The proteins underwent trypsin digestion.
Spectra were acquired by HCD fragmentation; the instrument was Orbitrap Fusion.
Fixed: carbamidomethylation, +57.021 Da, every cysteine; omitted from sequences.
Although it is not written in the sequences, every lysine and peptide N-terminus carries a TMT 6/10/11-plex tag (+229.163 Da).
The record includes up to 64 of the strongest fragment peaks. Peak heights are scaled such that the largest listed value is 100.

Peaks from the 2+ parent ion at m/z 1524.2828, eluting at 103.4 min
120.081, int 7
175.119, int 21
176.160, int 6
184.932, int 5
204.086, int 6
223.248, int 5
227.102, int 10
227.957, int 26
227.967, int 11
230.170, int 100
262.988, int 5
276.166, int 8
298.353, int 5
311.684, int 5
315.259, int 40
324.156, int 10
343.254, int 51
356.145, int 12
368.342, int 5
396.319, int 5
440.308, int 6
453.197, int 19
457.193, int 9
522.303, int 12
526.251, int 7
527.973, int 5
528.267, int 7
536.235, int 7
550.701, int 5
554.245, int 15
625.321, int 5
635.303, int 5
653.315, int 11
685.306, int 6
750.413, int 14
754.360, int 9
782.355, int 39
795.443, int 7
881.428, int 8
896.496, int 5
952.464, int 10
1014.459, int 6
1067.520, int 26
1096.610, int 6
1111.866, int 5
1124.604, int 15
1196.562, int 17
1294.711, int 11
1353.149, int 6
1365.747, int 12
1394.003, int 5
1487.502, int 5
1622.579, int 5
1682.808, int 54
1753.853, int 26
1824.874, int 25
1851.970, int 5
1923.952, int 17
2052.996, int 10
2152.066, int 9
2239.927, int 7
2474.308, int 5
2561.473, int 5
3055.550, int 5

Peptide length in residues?
25 amino acid residues.

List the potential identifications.
1) LPPEETVEVAAPIFEEGMEVEVFTR (0.99)

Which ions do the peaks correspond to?
120.08 -> Imm-F | 175.12 -> y1 | 227.10 -> int PE | 230.17 -> intact tag | 276.17 -> y2 | 315.26 -> a1 | 324.16 -> int PPE | 343.25 -> b1 | 356.15 -> int PEE | 440.31 -> b2 | 453.20 -> int PPEE | 457.19 -> int PEET | 522.30 -> y4 | 554.25 -> int PPEET | 653.32 -> int PPEETV | 685.31 -> int PEETVE | 750.41 -> y6 | 795.44 -> b5 | 896.50 -> b6 | 1067.52 -> y9 | 1096.61 -> a8 | 1124.60 -> b8 | 1196.56 -> y10 | 1294.71 -> b10 | 1353.15 -> y24(2+) | 1365.75 -> b11 | 1682.81 -> y14 | 1753.85 -> y15 | 1824.87 -> y16 | 1923.95 -> y17 | 2053.00 -> y18 | 2152.07 -> y19

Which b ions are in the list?
b1, b2, b5, b6, b8, b10 and b11.

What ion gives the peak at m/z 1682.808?
Ion y14 is the peak at m/z 1682.808: the last 14 residues (PIFEEGMEVEVFTR), charge 1+.